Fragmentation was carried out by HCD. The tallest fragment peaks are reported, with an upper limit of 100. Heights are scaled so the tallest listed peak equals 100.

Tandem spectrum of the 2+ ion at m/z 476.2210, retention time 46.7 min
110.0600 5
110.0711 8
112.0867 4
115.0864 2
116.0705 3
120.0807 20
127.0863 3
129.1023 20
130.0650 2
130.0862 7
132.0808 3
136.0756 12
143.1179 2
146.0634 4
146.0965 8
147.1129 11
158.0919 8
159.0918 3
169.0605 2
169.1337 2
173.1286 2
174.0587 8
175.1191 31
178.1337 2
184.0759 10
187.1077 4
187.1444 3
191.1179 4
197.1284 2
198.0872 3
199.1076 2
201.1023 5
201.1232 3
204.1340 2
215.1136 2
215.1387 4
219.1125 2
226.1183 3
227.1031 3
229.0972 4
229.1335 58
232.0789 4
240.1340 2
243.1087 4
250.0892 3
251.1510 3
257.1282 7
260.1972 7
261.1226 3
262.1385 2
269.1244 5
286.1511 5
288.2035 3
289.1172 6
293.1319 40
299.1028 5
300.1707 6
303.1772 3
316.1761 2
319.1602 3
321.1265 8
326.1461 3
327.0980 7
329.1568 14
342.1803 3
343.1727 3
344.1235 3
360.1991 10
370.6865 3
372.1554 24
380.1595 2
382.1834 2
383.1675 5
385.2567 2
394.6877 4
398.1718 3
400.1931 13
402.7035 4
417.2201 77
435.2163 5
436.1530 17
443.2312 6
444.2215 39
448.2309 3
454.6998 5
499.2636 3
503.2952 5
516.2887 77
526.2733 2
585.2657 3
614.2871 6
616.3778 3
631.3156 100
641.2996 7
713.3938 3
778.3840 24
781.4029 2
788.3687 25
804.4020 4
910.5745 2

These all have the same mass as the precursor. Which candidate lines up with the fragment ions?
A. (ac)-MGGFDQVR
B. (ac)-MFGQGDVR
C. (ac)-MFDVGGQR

The peptide is (ac)-MFDVGGQR (C). b and y ion matches: 3 for A, 5 for B and 10 for C.

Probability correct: 0.99
Interpreted peaks: y1 175.1191, y2 303.1772, y3 360.1991, y4 417.2201, y5 516.2887, y6 631.3156, y7 778.3840, b1 174.0587, b2 321.1265, b3 436.1530, y1-17 158.0919, y2-17 286.1511, y3-17 343.1727, y4-17 400.1931, y5-17 499.2636, y6-17 614.2871, a1 146.0634, a2 293.1319, internal-GGQ 243.1087, imm R-17 112.0867, imm F 120.0807